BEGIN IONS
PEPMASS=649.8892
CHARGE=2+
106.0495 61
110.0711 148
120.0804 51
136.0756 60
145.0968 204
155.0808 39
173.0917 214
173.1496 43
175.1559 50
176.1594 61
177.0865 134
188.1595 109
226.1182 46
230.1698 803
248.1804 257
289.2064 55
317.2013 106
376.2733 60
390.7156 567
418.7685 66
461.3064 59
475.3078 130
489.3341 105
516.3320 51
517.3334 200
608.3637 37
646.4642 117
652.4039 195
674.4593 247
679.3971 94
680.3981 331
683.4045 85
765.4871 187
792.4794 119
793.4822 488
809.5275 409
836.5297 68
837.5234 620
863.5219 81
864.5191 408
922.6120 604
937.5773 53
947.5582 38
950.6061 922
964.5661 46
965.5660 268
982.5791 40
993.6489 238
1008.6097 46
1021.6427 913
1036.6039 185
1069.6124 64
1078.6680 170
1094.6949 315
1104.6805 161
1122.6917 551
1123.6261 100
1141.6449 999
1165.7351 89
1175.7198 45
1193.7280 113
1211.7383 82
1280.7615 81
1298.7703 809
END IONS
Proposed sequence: [TMT6plex]-SK[TMT6plex]YLATAS (99%)
Molecular formula: C53[13C]8H101N11[15N]2O17; Calculated mass: 1297.7647 Da; Matched intensity: 53%; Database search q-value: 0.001; Protein match: Myelin basic protein (Mbp, P04370); Residues: 144-151; Specificity: one end was not made by the enzyme; Stretches of unproven order: none
Fragment assignments:
106.0495 y_1
177.0865 y_2
982.5791 y_7
317.2013 b_1
674.4593 b_2
837.5234 b_3
950.6061 b_4
1021.6427 b_5
1122.6917 b_6
1193.7280 b_7
964.5661 y_7-18
1104.6805 b_6-18
1175.7198 b_7-18
289.2064 a_1
646.4642 a_2
809.5275 a_3
922.6120 a_4
993.6489 a_5
1094.6949 a_6
1165.7351 a_7
1298.7703 p
136.0756 Imm-Y
230.1698 cleaved tag

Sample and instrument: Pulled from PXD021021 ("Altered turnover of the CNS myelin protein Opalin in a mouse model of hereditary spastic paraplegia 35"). Sample origin: Mus musculus. The study asks how loss of fatty acid 2-hydroxylase (FA2H), the cause of spastic paraplegia 35, changes the protein make-up of central nervous system myelin. Brain myelin from wild-type and FA2H knockout mice aged 6, 13 and 17 months was compared by TMT-labelled quantitative proteomics. Myelin purified from brain by sucrose gradient; acetone precipitation, DTT reduction, acrylamide alkylation, trypsin digestion, TMTsixplex labelling, OFFGEL fractionation (12 fractions), StageTip desalting; Easy-nLC C18 60 min gradient, Orbitrap Velos HCD top10. Conditions of this sample: material: brain myelin; mixed conditions: wild type and FA2H knockout at 6, 13 and 17 months. Proteins were proteolysed with trypsin. Recorded on LTQ Orbitrap Velos. Fragments with a clear isotope pattern were recalculated as singly charged ions.